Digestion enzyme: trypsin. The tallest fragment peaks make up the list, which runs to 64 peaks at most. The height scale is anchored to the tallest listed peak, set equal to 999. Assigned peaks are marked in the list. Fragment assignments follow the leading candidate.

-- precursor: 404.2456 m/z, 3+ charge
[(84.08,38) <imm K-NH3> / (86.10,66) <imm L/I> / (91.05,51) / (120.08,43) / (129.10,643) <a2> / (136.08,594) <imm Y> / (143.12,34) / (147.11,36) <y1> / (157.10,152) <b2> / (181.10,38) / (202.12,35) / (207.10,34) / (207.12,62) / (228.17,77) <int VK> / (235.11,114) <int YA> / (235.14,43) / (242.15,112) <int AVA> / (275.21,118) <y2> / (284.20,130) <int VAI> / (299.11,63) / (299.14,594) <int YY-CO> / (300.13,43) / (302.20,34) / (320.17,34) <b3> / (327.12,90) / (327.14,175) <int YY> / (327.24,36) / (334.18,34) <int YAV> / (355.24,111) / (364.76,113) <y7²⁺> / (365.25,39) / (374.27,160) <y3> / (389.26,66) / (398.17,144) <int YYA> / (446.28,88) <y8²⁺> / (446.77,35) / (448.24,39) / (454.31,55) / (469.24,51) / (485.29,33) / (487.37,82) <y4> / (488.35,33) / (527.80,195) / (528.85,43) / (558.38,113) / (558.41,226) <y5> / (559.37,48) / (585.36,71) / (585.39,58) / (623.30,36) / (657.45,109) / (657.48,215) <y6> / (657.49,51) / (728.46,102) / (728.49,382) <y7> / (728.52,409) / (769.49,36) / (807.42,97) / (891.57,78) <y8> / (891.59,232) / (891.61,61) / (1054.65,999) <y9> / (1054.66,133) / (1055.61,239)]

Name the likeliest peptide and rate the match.
GVYYAVAIVKK
Conf.: 99%
Alternative assignments: none found

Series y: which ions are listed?
y1, y2, y3, y4, y5, y6, y7, y8 and y9.

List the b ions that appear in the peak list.
b2 and b3.